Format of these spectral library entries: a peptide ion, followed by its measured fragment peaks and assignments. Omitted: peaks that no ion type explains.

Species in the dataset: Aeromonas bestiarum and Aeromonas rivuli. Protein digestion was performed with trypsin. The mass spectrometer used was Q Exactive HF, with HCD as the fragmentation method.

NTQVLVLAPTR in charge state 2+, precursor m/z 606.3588
175.119: 100% "y1"
188.103: 54% "a2"
198.086: 29% "b2-H2O"
344.157: 60% "b3"
356.192: 49% "y3-NH3"
373.220: 57% "y3"
444.259: 81% "y4"
557.339: 73% "y5"
656.409: 63% "y6"
769.491: 94% "y7"
868.561: 39% "y8"
Confidence: 99%

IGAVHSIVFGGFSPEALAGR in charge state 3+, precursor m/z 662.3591
120.081: 100% "imm. F"
129.066: 2% "int. GA"
143.118: 2% "a2"
157.097: 4% "int. SP-CO"
158.092: 2% "y1-NH3"
167.081: 1% "int. SP-H2O"
171.112: 2% "b2"
173.129: 2% "int. SI-CO"
175.119: 5% "y1"
177.102: 3% "int. FG-CO"
185.092: 2% "int. SP"
185.129: 2% "int. AL"
199.108: 8% "int. PE-CO"
201.124: 1% "int. SI"
205.097: 4% "int. FG"
207.113: 2% "int. FS-CO"
209.090: 1% "int. PE-H2O"
227.103: 7% "int. PE"
232.140: 4% "y2"
235.108: 3% "int. FS"
242.149: 2% "b3"
262.118: 3% "int. FGG"
286.149: 1% "y3-NH3"
292.129: 1% "int. GFS"
298.140: 4% "int. PEA"
303.177: 5% "y3"
416.261: 5% "y4"
478.279: 1% "b5"
487.298: 12% "y5"
565.308: 2% "b6"
598.328: 1% "y6-H2O"
616.342: 5% "y6"
660.380: 2% "b7-H2O"
678.392: 2% "b7"
713.392: 14% "y7"
777.462: 2% "b8"
800.427: 4% "y8"
1038.577: 2% "b11"
Confidence: 99%